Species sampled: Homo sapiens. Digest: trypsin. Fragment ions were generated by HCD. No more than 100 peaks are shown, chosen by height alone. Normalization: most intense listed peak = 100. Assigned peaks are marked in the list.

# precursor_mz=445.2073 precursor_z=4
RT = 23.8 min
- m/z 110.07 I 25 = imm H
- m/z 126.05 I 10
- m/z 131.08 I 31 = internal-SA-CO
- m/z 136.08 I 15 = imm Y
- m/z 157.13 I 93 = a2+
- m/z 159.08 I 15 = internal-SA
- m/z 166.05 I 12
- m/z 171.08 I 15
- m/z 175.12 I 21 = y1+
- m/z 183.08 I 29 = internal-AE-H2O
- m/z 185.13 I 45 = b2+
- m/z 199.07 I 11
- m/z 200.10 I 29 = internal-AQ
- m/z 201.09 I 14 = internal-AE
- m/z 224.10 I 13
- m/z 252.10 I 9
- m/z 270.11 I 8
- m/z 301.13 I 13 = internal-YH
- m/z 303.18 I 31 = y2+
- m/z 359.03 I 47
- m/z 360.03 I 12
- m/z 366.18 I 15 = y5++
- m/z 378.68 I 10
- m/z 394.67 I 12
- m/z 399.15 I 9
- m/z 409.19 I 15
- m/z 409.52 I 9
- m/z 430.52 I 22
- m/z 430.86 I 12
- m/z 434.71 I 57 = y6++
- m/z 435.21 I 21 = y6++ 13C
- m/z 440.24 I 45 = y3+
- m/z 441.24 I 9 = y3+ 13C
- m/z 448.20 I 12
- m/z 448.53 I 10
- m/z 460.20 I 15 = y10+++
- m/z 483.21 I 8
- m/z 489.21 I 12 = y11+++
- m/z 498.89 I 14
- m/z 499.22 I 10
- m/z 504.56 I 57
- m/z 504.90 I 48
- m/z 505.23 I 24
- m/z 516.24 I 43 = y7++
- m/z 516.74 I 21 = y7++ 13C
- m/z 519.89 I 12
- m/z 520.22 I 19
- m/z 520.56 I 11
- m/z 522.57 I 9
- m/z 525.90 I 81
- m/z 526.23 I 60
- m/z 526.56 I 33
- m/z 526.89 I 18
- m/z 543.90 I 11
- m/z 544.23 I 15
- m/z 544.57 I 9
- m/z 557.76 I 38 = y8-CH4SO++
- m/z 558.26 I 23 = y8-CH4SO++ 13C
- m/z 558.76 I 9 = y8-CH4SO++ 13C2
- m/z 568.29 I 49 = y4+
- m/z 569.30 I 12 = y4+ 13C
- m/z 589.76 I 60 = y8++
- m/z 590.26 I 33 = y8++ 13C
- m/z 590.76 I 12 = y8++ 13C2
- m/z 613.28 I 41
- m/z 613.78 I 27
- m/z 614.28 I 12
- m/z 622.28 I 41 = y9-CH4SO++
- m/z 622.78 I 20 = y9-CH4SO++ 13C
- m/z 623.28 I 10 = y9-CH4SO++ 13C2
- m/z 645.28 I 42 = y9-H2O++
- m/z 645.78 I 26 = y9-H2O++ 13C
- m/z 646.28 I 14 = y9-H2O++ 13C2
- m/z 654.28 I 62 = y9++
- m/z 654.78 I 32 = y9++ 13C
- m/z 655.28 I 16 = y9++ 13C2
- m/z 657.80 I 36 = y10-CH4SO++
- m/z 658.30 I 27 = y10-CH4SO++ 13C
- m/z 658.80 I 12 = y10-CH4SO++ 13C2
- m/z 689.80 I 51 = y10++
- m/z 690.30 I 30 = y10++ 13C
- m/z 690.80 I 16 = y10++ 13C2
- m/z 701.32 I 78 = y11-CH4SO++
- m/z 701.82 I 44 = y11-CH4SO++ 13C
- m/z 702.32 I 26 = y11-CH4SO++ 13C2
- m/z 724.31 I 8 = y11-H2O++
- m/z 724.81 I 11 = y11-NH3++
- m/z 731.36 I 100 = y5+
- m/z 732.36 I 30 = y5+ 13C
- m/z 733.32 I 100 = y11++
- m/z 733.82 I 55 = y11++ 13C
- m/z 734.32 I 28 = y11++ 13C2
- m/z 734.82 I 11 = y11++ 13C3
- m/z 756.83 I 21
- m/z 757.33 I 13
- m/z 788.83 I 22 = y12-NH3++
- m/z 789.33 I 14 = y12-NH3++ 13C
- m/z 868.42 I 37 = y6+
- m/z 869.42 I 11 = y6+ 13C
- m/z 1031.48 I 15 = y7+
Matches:
* LAQSAEM(+15.99)YHYQHQR (99%)
PTMs: oxidation on M7; Formula: C76H112N24O24S; Mass error: -0.1 ppm; Share of listed intensity explained: 70%; Protein: Neural proliferation differentiation and control protein 1 (NPDC1, Q9NQX5); Neutral mass: 1776.800 Da; Residues whose order the peaks leave open: L1-A2